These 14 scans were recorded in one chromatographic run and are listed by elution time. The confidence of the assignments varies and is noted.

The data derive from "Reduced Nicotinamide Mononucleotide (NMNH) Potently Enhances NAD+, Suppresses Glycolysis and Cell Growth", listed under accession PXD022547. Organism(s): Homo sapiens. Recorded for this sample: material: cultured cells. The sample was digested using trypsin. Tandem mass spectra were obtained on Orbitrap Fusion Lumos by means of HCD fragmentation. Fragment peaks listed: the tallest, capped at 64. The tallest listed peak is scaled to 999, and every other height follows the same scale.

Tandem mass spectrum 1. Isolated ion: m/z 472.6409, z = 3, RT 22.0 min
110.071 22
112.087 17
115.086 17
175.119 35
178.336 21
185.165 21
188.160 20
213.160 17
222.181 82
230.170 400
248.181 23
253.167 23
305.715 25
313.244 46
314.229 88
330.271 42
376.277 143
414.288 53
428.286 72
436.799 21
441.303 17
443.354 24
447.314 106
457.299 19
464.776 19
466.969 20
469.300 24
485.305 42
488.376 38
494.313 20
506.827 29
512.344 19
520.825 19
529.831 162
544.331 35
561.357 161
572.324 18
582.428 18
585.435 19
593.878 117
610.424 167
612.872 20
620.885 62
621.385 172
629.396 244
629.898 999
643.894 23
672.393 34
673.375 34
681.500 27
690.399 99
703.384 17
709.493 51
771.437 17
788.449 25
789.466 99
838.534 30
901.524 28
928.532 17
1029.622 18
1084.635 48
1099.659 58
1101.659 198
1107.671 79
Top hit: [TMT6plex]-KLRVENAK[TMT6plex]
Posterior probability: 0.95
Chemical formula: C57[13C]8H116N16[15N]2O16; Calculated monoisotopic mass: 1414.9026 Da
Fragment assignments: 112.087 immonium R-NH3, 230.170 cleaved tag, 305.715 b3-NH3²⁺, 314.229 b3²⁺, 330.271 a1, 376.277 y1, 428.286 b5²⁺, 443.354 a2, 447.314 y2, 464.776 y6-NH3²⁺, 466.969 precursor-NH3³⁺, 485.305 b6²⁺, 520.825 b7²⁺, 529.831 y7²⁺, 544.331 y3-NH3, 561.357 y3, 610.424 b3-NH3, 672.393 y4-H2O, 673.375 y4-NH3, 690.399 y4, 709.493 b4-NH3, 789.466 y5, 838.534 b5-NH3

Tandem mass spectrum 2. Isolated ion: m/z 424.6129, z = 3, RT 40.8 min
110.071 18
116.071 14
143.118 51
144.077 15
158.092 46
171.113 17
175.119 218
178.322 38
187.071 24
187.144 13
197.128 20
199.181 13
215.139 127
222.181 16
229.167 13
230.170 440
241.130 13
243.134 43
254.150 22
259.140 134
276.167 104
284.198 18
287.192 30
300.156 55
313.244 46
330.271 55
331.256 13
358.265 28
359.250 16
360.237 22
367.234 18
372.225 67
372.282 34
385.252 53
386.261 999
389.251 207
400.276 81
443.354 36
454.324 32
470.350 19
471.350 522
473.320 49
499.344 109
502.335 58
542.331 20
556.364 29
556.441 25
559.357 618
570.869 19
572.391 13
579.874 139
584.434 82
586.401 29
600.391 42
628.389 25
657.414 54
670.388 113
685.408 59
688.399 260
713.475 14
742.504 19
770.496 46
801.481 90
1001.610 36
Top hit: IK[TMT6plex]LEGIITR
Posterior probability: 0.99
Chemical formula: C55[13C]4H107N14[15N]O15; Calculated monoisotopic mass: 1270.8176 Da
Fragment assignments: 143.118 GI-CO internal, 158.092 y1-NH3, 171.113 GI internal, 175.119 y1, 187.071 EG internal, 187.144 IT-CO internal, 197.128 IT-H2O internal, 215.139 IT internal, 230.170 cleaved tag, 243.134 LE internal, 259.140 y2-NH3, 276.167 y2, 284.198 GII internal, 300.156 LEG internal, 372.225 y3-NH3, 389.251 y3, 443.354 a2, 454.324 b2-NH3, 471.350 b2, 502.335 y4, 542.331 y5-NH3, 556.441 a3, 559.357 y5, 570.869 y8-H2O²⁺, 579.874 y8²⁺, 584.434 b3, 600.391 K[TMT6plex]LE internal, 657.414 K[TMT6plex]LEG internal, 670.388 y6-H2O, 688.399 y6, 713.475 b4, 742.504 a5, 770.496 b5, 801.481 y7

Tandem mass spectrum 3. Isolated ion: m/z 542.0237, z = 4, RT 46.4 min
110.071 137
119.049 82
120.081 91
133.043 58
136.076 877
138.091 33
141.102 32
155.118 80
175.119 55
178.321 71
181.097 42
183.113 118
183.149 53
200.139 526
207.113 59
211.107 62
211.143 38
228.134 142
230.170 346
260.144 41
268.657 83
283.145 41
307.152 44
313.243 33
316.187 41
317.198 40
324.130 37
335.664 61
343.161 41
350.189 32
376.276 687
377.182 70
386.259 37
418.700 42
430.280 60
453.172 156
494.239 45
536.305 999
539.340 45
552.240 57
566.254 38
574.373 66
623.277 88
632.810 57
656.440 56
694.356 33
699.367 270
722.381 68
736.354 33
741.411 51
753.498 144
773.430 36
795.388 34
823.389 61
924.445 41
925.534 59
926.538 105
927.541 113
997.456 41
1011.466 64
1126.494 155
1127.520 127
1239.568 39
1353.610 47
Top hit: NLDSTTVAVHGEEIYC[Carbamidomethyl]K[TMT6plex]
Posterior probability: 0.90
Chemical formula: C90[13C]4H150N23[15N]O32S; Calculated monoisotopic mass: 2164.0673 Da
Fragment assignments: 110.071 immonium H, 133.043 immonium C(cam), 136.076 immonium Y, 200.139 a2, 211.107 b2-NH3, 228.134 b2, 230.170 cleaved tag, 260.144 y2-NH3²⁺, 268.657 y2²⁺, 324.130 HGE internal, 343.161 b3, 350.189 y3²⁺, 376.276 y1, 453.172 HGEE internal, 536.305 y2, 632.810 y8²⁺, 699.367 y3

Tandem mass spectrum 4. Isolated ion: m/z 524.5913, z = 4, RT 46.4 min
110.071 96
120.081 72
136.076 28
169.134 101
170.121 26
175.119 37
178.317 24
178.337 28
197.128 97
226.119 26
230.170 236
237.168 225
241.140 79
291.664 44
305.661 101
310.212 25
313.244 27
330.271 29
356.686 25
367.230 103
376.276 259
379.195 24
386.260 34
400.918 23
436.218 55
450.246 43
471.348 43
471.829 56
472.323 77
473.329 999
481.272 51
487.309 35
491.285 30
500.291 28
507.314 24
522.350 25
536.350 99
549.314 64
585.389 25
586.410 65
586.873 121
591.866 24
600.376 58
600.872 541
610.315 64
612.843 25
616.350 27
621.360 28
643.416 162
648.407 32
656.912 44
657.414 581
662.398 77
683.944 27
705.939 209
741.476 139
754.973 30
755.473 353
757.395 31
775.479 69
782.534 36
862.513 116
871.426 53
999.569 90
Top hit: [TMT6plex]-KLNK[TMT6plex]EELPVIPK[TMT6plex]
Posterior probability: 0.60
Alternatives: K[TMT6plex]LNK[TMT6plex]EELPVIPK[TMT6plex] (0.35)
Fragment assignments, assuming the first: 169.134 PV-CO internal, 197.128 PV internal, 230.170 cleaved tag, 237.168 y2²⁺, 310.212 LPV internal, 330.271 a1, 376.276 y1, 400.918 b6³⁺, 471.348 b2, 471.829 b4²⁺, 473.329 y2, 487.309 K[TMT6plex]E internal, 536.350 b5²⁺, 585.389 b3, 586.410 y3, 591.866 b6-H2O²⁺, 600.872 b6²⁺, 616.350 K[TMT6plex]EE internal, 648.407 b7-H2O²⁺, 657.414 b7²⁺, 705.939 b8²⁺, 755.473 b9²⁺, 782.534 y5

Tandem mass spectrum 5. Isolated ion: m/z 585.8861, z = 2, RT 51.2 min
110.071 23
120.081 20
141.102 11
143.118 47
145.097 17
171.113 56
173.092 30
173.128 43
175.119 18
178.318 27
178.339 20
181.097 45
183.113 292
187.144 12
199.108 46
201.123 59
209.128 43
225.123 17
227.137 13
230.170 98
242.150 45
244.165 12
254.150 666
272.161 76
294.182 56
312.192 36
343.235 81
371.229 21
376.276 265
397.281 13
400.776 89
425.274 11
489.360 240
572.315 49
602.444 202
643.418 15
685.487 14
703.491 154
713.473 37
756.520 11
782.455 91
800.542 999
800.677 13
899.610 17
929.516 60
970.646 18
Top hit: VTAVPTLLK[TMT6plex]
Posterior probability: 0.99
Chemical formula: C52[13C]4H100N11[15N]O14; Calculated monoisotopic mass: 1169.7587 Da
Fragment assignments: 143.118 AV-CO internal, 145.097 TA-CO internal, 171.113 AV internal, 173.092 TA internal, 173.128 a2, 181.097 PT-H2O internal, 183.113 b2-H2O, 199.108 PT internal, 201.123 b2, 230.170 cleaved tag, 244.165 a3, 254.150 b3-H2O, 272.161 b3, 294.182 PTL-H2O internal, 312.192 PTL internal, 343.235 a4, 371.229 b4, 376.276 y1, 400.776 y5²⁺, 425.274 PTLL internal, 489.360 y2, 602.444 y3, 685.487 y4-H2O, 703.491 y4, 800.542 y5, 899.610 y6, 970.646 y7

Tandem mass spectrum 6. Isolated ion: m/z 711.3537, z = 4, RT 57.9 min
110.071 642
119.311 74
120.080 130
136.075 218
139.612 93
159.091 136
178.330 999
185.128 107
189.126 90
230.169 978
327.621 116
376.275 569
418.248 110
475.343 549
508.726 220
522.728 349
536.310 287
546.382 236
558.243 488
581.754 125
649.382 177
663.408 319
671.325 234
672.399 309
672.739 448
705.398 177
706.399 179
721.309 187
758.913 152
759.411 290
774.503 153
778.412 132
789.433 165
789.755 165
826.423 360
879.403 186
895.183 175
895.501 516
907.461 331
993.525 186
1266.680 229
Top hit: RC[Carbamidomethyl]EAFGWHAIIVDGHSVEELC[Carbamidomethyl]K[TMT6plex]
Posterior probability: 0.90
Chemical formula: C122[13C]4H193N34[15N]O36S2; Calculated monoisotopic mass: 2841.3893 Da
Fragment assignments: 110.071 immonium H, 120.080 immonium F, 159.091 immonium W, 230.169 cleaved tag, 376.275 y1, 522.728 b8²⁺, 536.310 y2, 558.243 b9²⁺, 649.382 y3, 671.325 b11²⁺, 721.309 b6, 907.461 y5

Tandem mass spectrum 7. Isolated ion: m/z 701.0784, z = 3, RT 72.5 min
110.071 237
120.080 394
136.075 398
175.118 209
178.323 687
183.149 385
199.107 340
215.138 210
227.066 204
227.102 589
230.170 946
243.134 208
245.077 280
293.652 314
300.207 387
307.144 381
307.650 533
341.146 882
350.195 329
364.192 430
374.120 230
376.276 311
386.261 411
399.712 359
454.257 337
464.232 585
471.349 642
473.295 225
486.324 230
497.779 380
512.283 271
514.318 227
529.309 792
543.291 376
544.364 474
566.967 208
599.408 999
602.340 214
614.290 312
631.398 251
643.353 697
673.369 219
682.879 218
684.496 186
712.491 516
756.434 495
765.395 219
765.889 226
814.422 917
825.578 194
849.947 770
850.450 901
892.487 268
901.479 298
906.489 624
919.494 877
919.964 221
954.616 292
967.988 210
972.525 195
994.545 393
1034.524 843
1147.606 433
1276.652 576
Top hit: IK[TMT6plex]QLIELDYLNPGSIR
Posterior probability: 0.99
Chemical formula: C93[13C]4H162N23[15N]O27; Calculated monoisotopic mass: 2100.2146 Da
Fragment assignments: 136.075 immonium Y, 175.118 y1, 230.170 cleaved tag, 300.207 b3²⁺, 471.349 b2, 512.283 y5-NH3, 529.309 y5, 599.408 b3, 643.353 y6, 684.496 a4, 712.491 b4, 756.434 y7, 825.578 b5, 901.479 y8-H2O, 919.494 y8, 954.616 b6, 1034.524 y9, 1147.606 y10, 1276.652 y11

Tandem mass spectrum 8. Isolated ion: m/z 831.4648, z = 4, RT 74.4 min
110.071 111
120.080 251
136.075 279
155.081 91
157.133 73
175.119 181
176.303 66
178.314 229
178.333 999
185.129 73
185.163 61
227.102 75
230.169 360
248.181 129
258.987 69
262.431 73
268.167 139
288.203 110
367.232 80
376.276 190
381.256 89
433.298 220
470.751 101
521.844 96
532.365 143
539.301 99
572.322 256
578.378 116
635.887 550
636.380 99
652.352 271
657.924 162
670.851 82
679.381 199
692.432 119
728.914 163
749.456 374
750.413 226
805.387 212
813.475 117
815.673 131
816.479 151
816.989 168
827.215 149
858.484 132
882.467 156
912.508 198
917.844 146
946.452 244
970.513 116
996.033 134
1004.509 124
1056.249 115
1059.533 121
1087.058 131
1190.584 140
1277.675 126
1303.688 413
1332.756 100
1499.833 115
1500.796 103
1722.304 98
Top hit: [TMT6plex]-NLN[Deamidated]K[TMT6plex]IIDINYYPVPEAC[Carbamidomethyl]LSNK[TMT6plex]R
Posterior probability: 0.70
Alternatives: [TMT6plex]-N[Deamidated]LNK[TMT6plex]IIDINYYPVPEAC[Carbamidomethyl]LSNK[TMT6plex]R (0.25)
Fragment assignments, assuming the first: 136.075 immonium Y, 175.119 y1, 230.169 cleaved tag, 367.232 y4²⁺, 521.844 b5²⁺, 539.301 y7²⁺, 572.322 b3, 578.378 b6²⁺, 635.887 b7²⁺, 652.352 y9²⁺, 692.432 b8²⁺, 749.456 b9²⁺, 750.413 y11²⁺, 827.215 precursor-NH3⁴⁺, 912.508 b11²⁺, 917.844 y19³⁺, 970.513 y14²⁺, 1303.688 y9, 1499.833 y11

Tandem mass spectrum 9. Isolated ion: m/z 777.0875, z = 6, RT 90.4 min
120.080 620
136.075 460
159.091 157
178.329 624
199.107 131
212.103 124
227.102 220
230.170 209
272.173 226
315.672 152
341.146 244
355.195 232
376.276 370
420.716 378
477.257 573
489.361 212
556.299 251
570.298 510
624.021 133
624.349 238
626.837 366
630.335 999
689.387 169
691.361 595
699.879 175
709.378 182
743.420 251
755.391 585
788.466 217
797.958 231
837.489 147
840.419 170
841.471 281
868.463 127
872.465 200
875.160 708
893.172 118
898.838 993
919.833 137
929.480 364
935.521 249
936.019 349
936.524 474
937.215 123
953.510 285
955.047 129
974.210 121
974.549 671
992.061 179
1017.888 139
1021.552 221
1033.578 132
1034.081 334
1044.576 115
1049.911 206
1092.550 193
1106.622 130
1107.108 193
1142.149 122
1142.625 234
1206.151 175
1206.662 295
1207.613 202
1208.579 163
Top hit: [TMT6plex]-NIDHMLWLEQPENIATC[Carbamidomethyl]IALRPYPK[TMT6plex]EEVGQYLK[TMT6plex] as its M+1 isotope
Posterior probability: 0.98
Chemical formula: C203[13C]12H338N49[15N]3O58S2; Calculated monoisotopic mass: 4655.4853 Da
Fragment assignments: 136.075 immonium Y, 159.091 immonium W, 199.107 PE-CO internal, 227.102 PE internal, 230.170 cleaved tag, 341.146 PEN internal, 355.195 b4²⁺, 376.276 y1, 420.716 b5²⁺, 477.257 b6²⁺, 489.361 y2, 570.298 b7²⁺, 626.837 b8²⁺, 691.361 b9²⁺, 709.378 b4, 755.391 b10²⁺, 840.419 b5, 841.471 y17³⁺, 875.160 y18³⁺, 898.838 y19³⁺, 936.524 y20³⁺, 953.510 b6, 955.047 y12²⁺, 974.549 y21³⁺, 1049.911 y23³⁺

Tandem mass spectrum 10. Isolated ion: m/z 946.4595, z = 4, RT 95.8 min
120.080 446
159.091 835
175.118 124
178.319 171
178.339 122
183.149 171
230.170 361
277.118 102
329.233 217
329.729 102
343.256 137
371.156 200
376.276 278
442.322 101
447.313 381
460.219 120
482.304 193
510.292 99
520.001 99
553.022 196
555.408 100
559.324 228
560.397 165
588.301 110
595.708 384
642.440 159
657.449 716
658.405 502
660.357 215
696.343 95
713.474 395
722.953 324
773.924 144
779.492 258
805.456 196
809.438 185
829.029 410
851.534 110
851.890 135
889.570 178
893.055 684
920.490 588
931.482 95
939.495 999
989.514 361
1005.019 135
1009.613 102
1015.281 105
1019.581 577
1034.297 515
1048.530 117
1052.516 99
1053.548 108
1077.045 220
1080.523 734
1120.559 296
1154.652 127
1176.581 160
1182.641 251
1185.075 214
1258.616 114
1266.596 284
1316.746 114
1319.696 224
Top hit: [TMT6plex]-ISEVFDC[Carbamidomethyl]WFESGSMPYAQVHYPFENK[TMT6plex]R as its M+1 isotope
Posterior probability: 0.99
Chemical formula: C168[13C]8H251N39[15N]2O48S2; Calculated monoisotopic mass: 3780.8111 Da
Fragment assignments: 120.080 immonium F, 159.091 immonium W, 175.118 y1, 230.170 cleaved tag, 277.118 FE internal, 343.256 b1, 460.219 PYAQ internal, 510.292 y6²⁺, 559.324 b3, 658.405 b4, 660.357 y8²⁺, 696.343 PYAQVH internal, 773.924 y10²⁺, 805.456 b5, 809.438 y11²⁺, 920.490 b6, 939.495 y13²⁺, 1005.019 y14²⁺, 1019.581 y6, 1048.530 y15²⁺, 1077.045 y16²⁺, 1080.523 b7, 1120.559 y17²⁺, 1176.581 y18-NH3²⁺, 1182.641 y7, 1185.075 y18²⁺, 1258.616 y19²⁺, 1266.596 b8, 1319.696 y8

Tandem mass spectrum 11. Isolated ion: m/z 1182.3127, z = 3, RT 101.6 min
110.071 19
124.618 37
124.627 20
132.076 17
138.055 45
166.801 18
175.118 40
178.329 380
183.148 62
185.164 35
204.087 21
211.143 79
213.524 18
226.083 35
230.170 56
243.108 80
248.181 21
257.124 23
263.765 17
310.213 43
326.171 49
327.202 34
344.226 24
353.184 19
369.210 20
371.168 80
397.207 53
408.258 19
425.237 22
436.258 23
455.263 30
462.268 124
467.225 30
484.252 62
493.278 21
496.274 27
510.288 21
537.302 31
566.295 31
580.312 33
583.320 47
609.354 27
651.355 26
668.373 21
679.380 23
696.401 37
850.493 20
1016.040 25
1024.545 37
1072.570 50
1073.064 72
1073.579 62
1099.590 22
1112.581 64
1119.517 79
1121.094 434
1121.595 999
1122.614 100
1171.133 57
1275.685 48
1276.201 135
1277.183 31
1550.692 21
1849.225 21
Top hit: LVNQQLLADPLVPPQLTIK[TMT6plex]DFYMTDSISR
Posterior probability: 0.90
Chemical formula: C158[13C]4H263N38[15N]O47S; Calculated monoisotopic mass: 3543.9214 Da
Fragment assignments: 175.118 y1, 185.164 a2, 230.170 cleaved tag, 310.213 PLV internal, 326.171 DPL internal, 327.202 b3, 371.168 NQQ internal, 397.207 LADP internal, 425.237 DPLV internal, 436.258 PPQL internal, 455.263 b4, 462.268 y4, 484.252 NQQL internal, 537.302 PPQLT internal, 566.295 b5-NH3, 583.320 b5, 679.380 b6-NH3, 696.401 b6, 1072.570 y16²⁺, 1073.064 y16²⁺ isotope, 1073.579 y26³⁺, 1112.581 y17-NH3²⁺, 1119.517 y9, 1121.094 y17²⁺, 1121.595 y17²⁺ isotope, 1275.685 y20²⁺

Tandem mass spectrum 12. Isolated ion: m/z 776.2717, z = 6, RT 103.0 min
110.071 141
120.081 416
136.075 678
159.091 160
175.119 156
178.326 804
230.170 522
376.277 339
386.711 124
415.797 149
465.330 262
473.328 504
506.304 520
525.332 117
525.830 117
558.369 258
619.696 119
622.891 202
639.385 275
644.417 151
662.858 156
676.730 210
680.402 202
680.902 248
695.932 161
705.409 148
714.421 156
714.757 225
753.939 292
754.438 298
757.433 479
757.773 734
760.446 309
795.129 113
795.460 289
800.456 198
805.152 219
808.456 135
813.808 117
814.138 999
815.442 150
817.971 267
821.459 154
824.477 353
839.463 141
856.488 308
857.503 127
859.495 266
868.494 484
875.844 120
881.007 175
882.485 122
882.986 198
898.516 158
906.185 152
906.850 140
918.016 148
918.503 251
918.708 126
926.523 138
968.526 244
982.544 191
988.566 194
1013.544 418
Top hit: [TMT6plex]-TAHK[TMT6plex]N[Deamidated]GSTLK[TMT6plex]ETAIELGYLTAEQFDEWVK[TMT6plex]PK[TMT6plex] as its M+1 isotope
Posterior probability: 0.90
Chemical formula: C198[13C]20H345N44[15N]5O61; Calculated monoisotopic mass: 4650.5923 Da
Fragment assignments: 110.071 immonium H, 120.081 immonium F, 136.075 immonium Y, 159.091 immonium W, 230.170 cleaved tag, 376.277 y1, 415.797 y3²⁺, 465.330 y4²⁺, 473.328 y2, 506.304 b5²⁺, 558.369 y5²⁺, 622.891 y6²⁺, 676.730 b13³⁺, 680.402 y7²⁺, 680.902 y7²⁺ isotope, 714.421 b14³⁺, 714.757 b14³⁺ isotope, 753.939 y8²⁺, 754.438 y8²⁺ isotope, 757.433 b15³⁺, 757.773 b15³⁺ isotope, 795.129 b16³⁺, 795.460 b16³⁺ isotope, 814.138 b17³⁺, 817.971 y9²⁺, 868.494 b18³⁺, 882.485 y10²⁺, 882.986 y10²⁺ isotope, 906.185 b19³⁺, 918.016 y11²⁺, 968.526 y12²⁺

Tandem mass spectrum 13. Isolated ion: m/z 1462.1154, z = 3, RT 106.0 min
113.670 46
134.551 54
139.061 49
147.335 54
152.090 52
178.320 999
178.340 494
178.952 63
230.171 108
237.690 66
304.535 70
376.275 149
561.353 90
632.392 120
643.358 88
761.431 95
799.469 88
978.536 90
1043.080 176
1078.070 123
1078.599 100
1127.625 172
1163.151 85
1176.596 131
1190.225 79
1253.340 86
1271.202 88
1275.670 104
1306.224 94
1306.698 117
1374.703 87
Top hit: [TMT6plex]-GLQDLK[TMT6plex]QQVEGTAQEAVSAAGAAAQQVVDQATEAGQK[TMT6plex] as its M+1 isotope
Posterior probability: 0.90
Chemical formula: C177[13C]12H315N50[15N]3O65; Calculated monoisotopic mass: 4382.3286 Da
Fragment assignments: 230.171 cleaved tag, 376.275 y1, 561.353 y3, 632.392 y4, 643.358 b4, 761.431 y5, 799.469 b10²⁺, 1127.625 b17²⁺, 1176.596 y9, 1275.670 y10

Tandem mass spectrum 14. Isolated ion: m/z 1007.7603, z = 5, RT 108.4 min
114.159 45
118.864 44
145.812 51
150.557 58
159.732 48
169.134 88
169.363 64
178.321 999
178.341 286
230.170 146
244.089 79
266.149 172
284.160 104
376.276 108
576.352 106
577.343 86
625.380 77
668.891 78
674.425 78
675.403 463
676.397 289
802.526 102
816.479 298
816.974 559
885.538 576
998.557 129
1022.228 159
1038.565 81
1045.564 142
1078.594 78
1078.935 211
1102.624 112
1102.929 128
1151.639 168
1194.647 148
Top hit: [TMT6plex]-AQFVPLPVSVSVEFAVAATDC[Carbamidomethyl]IAK[TMT6plex]EVVDPTK[TMT6plex]C[Carbamidomethyl]N[Deamidated]LLAEK[TMT6plex] as its M+1 isotope
Posterior probability: 0.60
Fragment assignments: 230.170 cleaved tag, 266.149 PVS-H2O internal, 284.160 PVS internal, 376.276 y1, 576.352 y3, 675.403 b4, 802.526 y5, 816.974 y10²⁺, 885.538 b6, 1045.564 y22³⁺, 1078.594 y23³⁺, 1078.935 y23³⁺ isotope